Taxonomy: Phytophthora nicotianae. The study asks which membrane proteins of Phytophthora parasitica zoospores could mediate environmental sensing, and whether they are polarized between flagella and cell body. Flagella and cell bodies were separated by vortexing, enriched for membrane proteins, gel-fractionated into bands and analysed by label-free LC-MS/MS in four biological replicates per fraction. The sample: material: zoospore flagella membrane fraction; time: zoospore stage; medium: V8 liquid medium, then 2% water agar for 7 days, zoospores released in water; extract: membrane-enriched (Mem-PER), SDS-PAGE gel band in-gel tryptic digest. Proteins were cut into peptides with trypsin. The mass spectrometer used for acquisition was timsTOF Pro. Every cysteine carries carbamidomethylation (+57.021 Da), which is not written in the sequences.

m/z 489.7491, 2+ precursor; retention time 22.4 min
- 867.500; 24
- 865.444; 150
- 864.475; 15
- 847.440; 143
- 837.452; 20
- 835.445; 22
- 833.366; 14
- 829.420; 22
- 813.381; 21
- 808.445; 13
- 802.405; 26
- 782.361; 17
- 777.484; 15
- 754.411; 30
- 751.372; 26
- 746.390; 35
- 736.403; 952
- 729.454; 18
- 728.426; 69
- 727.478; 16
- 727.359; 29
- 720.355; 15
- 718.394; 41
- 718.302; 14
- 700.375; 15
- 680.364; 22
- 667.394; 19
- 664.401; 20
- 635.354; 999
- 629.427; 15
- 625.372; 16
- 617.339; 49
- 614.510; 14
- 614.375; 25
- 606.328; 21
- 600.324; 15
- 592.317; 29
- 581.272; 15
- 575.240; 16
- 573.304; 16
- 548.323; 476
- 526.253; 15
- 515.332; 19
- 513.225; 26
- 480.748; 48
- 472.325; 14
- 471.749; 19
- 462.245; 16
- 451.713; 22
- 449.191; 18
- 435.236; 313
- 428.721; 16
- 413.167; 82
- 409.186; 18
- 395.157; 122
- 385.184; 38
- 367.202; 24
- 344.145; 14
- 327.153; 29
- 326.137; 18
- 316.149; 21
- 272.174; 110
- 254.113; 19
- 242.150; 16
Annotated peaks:
635.354 y5
736.403 y6
548.323 y4
435.236 y3
865.444 y7
847.440 y7-H2O
272.174 y2
413.167 b4-H2O
617.339 y5-H2O
480.748 parent-H2O^2
718.394 y6-H2O
316.149 a3
326.137 b3-H2O
526.253 b5-H2O
344.145 b3
Likeliest peptide: [Acetyl]-AETSIYPR (confidence 0.99)
Chemical formula: C43H67N11O15
Calculated monoisotopic mass: 977.4818 Da
Mass error: +1.9 ppm
Share of listed intensity explained: 75%
Backbone bonds with an ion: 6 of 7
Measured neutral mass: 977.484 Da